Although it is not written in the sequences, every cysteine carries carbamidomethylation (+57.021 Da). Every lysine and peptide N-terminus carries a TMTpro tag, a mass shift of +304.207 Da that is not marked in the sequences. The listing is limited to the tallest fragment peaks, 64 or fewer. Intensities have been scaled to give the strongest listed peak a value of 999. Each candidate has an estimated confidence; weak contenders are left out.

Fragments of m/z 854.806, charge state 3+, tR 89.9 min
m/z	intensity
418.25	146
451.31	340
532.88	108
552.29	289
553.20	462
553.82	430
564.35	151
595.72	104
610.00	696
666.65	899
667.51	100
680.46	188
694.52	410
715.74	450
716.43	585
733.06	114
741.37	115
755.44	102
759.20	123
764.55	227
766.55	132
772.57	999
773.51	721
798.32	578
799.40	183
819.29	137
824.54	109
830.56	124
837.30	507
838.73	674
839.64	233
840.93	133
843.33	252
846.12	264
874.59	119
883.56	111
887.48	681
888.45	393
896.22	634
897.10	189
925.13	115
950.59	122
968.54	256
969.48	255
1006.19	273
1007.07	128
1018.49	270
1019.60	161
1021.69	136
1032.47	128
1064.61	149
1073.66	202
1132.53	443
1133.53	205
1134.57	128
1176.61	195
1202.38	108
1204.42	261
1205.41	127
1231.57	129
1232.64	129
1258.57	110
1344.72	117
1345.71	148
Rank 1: IHQDGIHILVNMN[Deamidated]GYTK
Confidence: fair, 75%
Measured neutral mass: 2561.396 Da
Assigned peaks:
b1: 418.25
y1: 451.31
y2: 552.29
b7^2+: 553.20
b8^2+: 610.00
b9^2+: 666.65
y16^3+ or b10^2+: 715.74
y4-NH3: 755.44
y4: 772.57
y11^2+ or b4: 798.32
b12^2+: 838.73
y5: 887.48
y5 iso1: 888.45
b13^2+: 896.22
b6-H2O: 950.59
b6: 968.54
b15^2+: 1006.19
y6: 1018.49
y6 iso1: 1019.60
y7: 1132.53
y7 iso1: 1133.53
y8: 1231.57
y9: 1344.72

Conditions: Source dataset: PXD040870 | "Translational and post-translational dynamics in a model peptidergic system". The analysed material came from Rattus norvegicus. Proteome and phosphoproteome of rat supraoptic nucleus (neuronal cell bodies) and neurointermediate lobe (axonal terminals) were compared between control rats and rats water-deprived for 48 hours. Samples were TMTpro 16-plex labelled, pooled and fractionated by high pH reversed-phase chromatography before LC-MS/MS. Experimental condition: strain: Sprague Dawley; material: supraoptic nucleus (neuronal cell bodies); group: treatments mixed within TMT plex: control and 48 h water deprivation; fraction: 13. Enzyme used for proteolysis: trypsin. Acquired on Orbitrap Fusion Lumos with CID. MS2 resolution: low (0.5 m/z tolerance).